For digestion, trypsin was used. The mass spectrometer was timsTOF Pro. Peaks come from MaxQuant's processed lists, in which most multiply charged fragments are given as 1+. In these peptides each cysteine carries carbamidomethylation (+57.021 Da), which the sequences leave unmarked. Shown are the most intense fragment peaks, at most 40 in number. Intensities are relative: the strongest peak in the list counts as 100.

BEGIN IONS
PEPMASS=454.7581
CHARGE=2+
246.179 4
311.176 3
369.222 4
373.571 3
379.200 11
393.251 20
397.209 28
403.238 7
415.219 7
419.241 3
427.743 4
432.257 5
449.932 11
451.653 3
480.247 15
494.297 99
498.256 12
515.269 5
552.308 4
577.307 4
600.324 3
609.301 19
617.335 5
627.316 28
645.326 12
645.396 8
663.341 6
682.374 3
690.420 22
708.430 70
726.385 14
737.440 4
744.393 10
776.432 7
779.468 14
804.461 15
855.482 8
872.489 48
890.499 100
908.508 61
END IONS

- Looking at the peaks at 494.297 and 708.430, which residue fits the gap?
  Between the peaks lies a gap of 214.133, matching lysine (K) with hydroxyisobutyrylation, for which the residue mass is 214.132.

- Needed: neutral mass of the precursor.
  The m/z less the proton mass (1.00728), all multiplied by 2, is 907.502 Da.

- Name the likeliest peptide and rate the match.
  {"EAK[hydroxyisobutyryl]TFVK": 0.90}

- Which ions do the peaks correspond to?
  m/z 246.179: y2
m/z 393.251: y3
m/z 397.209: b3-H2O
m/z 415.219: b3
m/z 494.297: y4
m/z 498.256: b4-H2O
m/z 645.326: b5-H2O
m/z 663.341: b5
m/z 690.420: y5-H2O
m/z 708.430: y5
m/z 744.393: b6-H2O
m/z 779.468: y6
m/z 908.508: precursor